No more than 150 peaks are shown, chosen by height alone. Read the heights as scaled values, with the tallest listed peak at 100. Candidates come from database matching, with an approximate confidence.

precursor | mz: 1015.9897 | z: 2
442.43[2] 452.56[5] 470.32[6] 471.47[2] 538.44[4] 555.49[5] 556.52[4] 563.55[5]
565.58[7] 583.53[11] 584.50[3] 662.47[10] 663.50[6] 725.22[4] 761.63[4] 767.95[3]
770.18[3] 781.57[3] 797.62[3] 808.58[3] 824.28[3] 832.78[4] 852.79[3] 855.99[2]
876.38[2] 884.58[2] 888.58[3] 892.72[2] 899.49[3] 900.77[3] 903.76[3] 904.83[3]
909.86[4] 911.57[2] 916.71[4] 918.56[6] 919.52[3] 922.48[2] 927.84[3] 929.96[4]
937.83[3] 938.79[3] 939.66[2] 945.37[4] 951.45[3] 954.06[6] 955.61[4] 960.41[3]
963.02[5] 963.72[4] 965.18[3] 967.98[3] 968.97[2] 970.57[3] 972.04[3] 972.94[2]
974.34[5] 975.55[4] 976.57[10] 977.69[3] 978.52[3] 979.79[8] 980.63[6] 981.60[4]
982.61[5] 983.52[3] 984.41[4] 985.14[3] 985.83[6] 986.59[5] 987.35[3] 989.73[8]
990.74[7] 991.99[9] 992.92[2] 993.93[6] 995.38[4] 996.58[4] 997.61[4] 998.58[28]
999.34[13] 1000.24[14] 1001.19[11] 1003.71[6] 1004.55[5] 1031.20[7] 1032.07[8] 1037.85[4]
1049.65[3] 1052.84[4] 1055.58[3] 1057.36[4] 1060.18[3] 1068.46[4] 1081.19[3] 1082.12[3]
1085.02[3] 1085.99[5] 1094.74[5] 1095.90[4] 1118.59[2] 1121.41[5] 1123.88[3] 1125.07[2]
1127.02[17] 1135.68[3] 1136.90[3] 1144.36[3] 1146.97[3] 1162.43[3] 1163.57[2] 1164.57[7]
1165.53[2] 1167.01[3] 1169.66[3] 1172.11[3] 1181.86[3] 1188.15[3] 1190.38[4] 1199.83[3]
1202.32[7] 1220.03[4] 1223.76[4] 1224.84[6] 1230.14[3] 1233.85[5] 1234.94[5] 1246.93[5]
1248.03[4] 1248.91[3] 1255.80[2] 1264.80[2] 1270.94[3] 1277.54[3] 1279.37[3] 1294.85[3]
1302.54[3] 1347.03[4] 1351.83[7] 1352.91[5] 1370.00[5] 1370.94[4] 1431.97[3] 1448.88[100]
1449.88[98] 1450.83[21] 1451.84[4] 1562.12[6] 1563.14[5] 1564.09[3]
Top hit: IGEGLIPGAEDFAVDQDER
How sure: 99%
Modifications: none
Mass error: +2.7 ppm
Share of listed intensity explained: 32%
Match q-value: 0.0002
Order not fixed by the main ion series: I1-I6, P7-A9, D15-R19
Identified fragments: 442.43 (a5), 565.58 (b6-H2O), 583.53 (b6), 584.50 (b6 isotope), 662.47 (y5), 761.63 (y6), 808.58 (b9), 937.83 (b10), 979.79 (y8), 980.63 (y8 isotope), 1052.84 (b11), 1094.74 (y9), 1199.83 (b12), 1223.76 (y10), 1270.94 (b13), 1370.00 (b14), 1370.94 (b14 isotope), 1448.88 (y13), 1449.88 (y13 isotope)

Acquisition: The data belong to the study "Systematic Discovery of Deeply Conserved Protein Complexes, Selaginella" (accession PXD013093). Biological source: Selaginella moellendorffii. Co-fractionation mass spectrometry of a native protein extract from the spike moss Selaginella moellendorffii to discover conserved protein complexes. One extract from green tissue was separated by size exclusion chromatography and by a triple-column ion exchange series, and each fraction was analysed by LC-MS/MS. Experimental condition: run type: fraction series; material: green tissue; extract: native protein extract, size exclusion chromatography; fraction: SEC fraction 12. Proteins were cut into peptides with trypsin. The measurements were made on Orbitrap Fusion Lumos. Low-resolution MS/MS; allow 0.5 m/z on fragment masses.